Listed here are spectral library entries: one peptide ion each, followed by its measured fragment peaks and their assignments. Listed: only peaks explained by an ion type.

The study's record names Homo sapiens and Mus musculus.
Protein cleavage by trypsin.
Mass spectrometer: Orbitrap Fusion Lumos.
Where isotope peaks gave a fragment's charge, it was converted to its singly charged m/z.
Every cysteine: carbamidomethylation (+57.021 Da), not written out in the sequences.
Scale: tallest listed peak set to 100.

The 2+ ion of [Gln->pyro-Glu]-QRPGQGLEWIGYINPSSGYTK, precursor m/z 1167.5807
248.161 21 y_2
268.140 10 b_2
329.146 6 internal PSSG
411.224 8 y_3
468.242 10 y_4
555.278 13 y_5
721.353 7 y_7-H2O
739.359 59 y_7
849.421 28 b_8
853.404 14 y_8
1018.479 6 b_9-NH3
1035.504 18 b_9
1120.591 22 a_10
1148.577 20 b_10
1159.064 7 precursor-NH3 2+
1186.573 8 y_11
1205.605 39 b_11
1340.674 30 a_12
1368.675 17 b_12
1453.755 56 a_13
1481.747 17 b_13
1567.795 37 a_14
1595.792 100 b_14
2334.156 73 precursor
Est. probability: 99%